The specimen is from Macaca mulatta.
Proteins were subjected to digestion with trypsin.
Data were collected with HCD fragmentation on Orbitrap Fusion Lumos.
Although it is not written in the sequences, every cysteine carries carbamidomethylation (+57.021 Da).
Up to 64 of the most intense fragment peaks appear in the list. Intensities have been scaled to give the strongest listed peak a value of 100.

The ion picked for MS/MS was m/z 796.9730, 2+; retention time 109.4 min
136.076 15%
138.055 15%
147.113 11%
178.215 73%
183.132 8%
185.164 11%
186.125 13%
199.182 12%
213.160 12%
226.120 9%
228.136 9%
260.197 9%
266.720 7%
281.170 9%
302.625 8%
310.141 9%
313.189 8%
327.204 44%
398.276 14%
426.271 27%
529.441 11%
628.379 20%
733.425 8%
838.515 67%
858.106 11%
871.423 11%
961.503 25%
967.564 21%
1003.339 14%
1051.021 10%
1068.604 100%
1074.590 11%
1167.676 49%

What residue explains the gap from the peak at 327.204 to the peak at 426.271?
Taking the difference yields 99.067, in agreement with valine (V), residue mass 99.068.

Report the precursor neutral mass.
1591.931 Da = 2 × (m/z − 1.00728).

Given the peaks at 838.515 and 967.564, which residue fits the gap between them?
They sit 129.049 apart, and that matches glutamate (E) (residue mass 129.043).

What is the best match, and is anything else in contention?
VINVVTEPIPVSGLR, 0.99

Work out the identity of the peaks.
mz,ion
628.379,y_6
838.515,y_8
967.564,y_9
1068.604,y_10
1167.676,y_11
213.160,b_2
327.204,b_3
426.271,b_4
185.164,a_2
398.276,a_4
228.136,int(IN)
313.189,int(NVV)

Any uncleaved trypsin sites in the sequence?
It has none.